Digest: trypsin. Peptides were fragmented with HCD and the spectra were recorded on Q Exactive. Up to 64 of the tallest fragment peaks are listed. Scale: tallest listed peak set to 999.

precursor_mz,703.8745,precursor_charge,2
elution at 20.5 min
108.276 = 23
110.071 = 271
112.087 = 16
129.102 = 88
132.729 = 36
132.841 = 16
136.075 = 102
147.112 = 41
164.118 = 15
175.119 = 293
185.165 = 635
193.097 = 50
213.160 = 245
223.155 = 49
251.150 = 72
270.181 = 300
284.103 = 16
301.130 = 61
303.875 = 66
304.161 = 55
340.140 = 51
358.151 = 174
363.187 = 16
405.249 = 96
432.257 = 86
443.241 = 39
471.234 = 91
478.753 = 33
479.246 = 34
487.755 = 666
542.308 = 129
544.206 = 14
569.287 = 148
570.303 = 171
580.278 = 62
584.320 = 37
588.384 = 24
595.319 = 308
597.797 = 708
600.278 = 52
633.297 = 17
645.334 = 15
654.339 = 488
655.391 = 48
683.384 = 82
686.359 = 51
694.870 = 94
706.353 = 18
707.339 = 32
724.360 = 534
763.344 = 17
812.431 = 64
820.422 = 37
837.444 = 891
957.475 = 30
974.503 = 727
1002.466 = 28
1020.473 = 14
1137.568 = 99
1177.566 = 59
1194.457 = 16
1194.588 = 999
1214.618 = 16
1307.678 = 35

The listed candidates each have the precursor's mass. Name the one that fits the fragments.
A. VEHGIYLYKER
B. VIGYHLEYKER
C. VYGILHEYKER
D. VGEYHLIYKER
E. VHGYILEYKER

Result: B, VIGYHLEYKER.

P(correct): 99%
Assignments: 175.119: y1, 304.161: y2, 432.257: y3, 595.319: y4, 724.360: y5, 837.444: y6, 974.503: y7, 487.755: y7^2, 1137.568: y8, 569.287: y8^2, 1194.588: y9, 597.797: y9^2, 1307.678: y10, 654.339: y10^2, 213.160: b2, 270.181: b3, 570.303: b5, 683.384: b6, 812.431: b7, 706.353: y5-H2O, 707.339: y5-NH3, 820.422: y6-NH3, 478.753: y7-H2O^2, 1177.566: y9-NH3, 645.334: y10-H2O^2, 957.475: b8-H2O, 479.246: b8-H2O^2, 1214.618: b10-H2O, 185.165: a2, 542.308: a5, 655.391: a6, 694.870: p-H2O^2, 223.155: internal-HL-CO, 251.150: internal-HL, 301.130: internal-YH, 358.151: internal-GYH, 471.234: internal-IGYH, 110.071: immonium H, 112.087: immonium R-NH3, 136.075: immonium Y